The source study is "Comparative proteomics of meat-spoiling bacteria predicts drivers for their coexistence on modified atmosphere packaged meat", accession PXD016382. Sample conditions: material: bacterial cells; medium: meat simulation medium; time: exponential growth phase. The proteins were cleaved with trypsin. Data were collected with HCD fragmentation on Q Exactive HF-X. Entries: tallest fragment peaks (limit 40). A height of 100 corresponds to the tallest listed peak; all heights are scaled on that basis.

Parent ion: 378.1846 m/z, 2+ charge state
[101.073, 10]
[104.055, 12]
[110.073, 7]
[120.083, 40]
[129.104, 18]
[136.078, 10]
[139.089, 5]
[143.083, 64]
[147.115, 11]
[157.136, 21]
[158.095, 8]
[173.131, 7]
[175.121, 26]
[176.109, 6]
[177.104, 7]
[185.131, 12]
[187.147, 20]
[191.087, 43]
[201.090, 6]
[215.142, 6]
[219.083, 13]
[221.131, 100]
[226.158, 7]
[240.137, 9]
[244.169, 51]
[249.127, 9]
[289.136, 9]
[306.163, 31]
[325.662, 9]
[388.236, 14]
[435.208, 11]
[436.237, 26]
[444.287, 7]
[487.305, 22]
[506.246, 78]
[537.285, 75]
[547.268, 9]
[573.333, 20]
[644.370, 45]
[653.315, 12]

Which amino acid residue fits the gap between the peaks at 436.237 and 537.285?
The residue matching the gap of 101.048 is threonine (T), residue mass 101.048.

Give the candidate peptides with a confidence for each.
  SMTGFGR, probability 85%

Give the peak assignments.
104.055 imm. M; 120.083 imm. F; 158.095 y1-NH3; 175.121 y1; 191.087 a2; 219.083 b2; 325.662 y6-H2O^2; 436.237 y4; 537.285 y5

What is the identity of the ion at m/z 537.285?
The peak at m/z 537.285 comes from y5, that is, the last 5 residues (TGFGR), charge 1+.